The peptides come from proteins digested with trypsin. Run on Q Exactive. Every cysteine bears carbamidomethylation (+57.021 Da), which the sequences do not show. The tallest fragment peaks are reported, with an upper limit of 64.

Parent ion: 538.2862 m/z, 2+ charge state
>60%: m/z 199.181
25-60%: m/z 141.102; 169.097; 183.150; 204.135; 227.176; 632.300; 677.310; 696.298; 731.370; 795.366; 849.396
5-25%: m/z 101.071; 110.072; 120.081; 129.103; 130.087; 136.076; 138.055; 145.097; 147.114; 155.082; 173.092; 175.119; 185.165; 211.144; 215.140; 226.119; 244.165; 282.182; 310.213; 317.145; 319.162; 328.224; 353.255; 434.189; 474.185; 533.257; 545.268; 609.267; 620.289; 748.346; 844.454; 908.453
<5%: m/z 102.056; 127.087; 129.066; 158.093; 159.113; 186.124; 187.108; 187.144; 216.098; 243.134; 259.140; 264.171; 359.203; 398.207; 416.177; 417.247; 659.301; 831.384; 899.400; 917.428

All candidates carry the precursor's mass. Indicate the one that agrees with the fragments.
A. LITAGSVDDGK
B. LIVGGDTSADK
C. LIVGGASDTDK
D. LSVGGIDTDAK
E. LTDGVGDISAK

A: LITAGSVDDGK. Matching b and y ions: 11 for A, 3 for B, 3 for C, 1 for D and 2 for E.

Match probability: 99%
Peak labels: 147.114 (y1), 204.135 (y2), 319.162 (y3), 434.189 (y4), 533.257 (y5), 620.289 (y6), 677.310 (y7), 748.346 (y8), 849.396 (y9), 227.176 (b2), 328.224 (b3), 129.103 (y1-H2O), 130.087 (y1-NH3), 186.124 (y2-H2O), 187.108 (y2-NH3), 416.177 (y4-H2O), 659.301 (y7-H2O), 831.384 (y9-H2O), 310.213 (b3-H2O), 199.181 (a2), 216.098 (internal-AGS), 317.145 (internal-TAGS)
Probable co-eluting peptide: APLVSGEM(ox)TR, 2+, precursor 538.77. Ions: 169.097 (b2), 175.119 (y1), 282.182 (b3), 609.267 (y5), 696.298 (y6), 795.366 (y7), 908.453 (y8)